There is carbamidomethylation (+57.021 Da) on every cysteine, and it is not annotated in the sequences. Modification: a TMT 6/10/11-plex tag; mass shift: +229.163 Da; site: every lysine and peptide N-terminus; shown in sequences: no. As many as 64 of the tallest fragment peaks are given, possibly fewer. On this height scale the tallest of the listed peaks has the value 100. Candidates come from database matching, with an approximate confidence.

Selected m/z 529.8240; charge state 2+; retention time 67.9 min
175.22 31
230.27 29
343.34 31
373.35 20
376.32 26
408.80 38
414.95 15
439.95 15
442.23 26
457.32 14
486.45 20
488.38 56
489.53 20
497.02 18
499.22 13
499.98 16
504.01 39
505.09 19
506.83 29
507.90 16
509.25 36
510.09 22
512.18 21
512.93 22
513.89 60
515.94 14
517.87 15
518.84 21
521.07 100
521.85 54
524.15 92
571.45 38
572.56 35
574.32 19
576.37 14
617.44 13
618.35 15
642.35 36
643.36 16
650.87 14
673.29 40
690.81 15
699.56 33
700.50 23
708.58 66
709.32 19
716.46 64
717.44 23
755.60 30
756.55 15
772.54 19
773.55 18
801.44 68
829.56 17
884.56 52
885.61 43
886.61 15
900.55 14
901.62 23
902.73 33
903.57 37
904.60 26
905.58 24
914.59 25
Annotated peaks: 175.22 = y1, 488.38 = y4, 617.44 = y5, 716.46 = y6, 343.34 = b1, 571.45 = b3, 642.35 = b4, 755.60 = b5, 884.56 = b6, 521.07 = prec-H2O++, 489.53 = y4 M+1, 643.36 = b4 M+1, 717.44 = y6 M+1, 756.55 = b5 M+1
Sequence: LVEAIER
Estimated confidence: likely
Precursor neutral mass: 1057.633 Da

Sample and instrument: The sample was taken from Homo sapiens. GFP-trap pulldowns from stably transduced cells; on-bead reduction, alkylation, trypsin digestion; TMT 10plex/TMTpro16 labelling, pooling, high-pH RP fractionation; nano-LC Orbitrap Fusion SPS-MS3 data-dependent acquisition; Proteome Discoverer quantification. Recorded for this sample: material: GFP-trap pulldown from cultured cells; treatment: GFP-trap pull-down; method: TMT 10plex, high-pH fractionated, SPS-MS3, Proteome Discoverer result file. Protein digestion was performed with trypsin. MS/MS fragmentation: CID. Fragment tolerance: 0.5 m/z.